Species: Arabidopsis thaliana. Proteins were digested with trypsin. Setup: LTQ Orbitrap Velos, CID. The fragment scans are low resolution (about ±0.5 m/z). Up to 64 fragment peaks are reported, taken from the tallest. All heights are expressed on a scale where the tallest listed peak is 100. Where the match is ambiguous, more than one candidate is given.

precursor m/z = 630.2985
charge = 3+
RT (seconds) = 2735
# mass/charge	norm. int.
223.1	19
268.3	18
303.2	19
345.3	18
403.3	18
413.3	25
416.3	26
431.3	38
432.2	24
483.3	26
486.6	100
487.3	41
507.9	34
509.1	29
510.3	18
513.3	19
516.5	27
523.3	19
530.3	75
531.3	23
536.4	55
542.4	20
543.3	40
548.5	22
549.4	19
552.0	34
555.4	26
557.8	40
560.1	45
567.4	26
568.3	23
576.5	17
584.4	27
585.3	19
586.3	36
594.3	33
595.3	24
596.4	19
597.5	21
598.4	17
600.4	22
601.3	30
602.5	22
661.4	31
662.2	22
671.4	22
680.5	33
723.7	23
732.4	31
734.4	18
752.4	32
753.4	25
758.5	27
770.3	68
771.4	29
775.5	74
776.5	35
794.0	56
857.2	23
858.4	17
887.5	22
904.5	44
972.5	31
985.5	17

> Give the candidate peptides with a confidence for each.
EPAQTSGVSQENMNLQR 99%

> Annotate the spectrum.
* 303.2 = y2
* 416.3 = y3
* 530.3 = y4
* 661.4 = y5
* 775.5 = y6
* 904.5 = y7
* 560.1 = y9++
* 732.4 = y13++
* 671.4 = b7
* 770.3 = b8
* 985.5 = b10
* 557.8 = b11++
* 680.5 = b13++
* 794.0 = b15++
* 513.3 = y4-NH3
* 887.5 = y7-NH3
* 531.3 = y4 M+1
* 771.4 = b8 M+1
* 776.5 = y6 M+1

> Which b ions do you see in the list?
b7, b8, b10, b11, b13 and b15.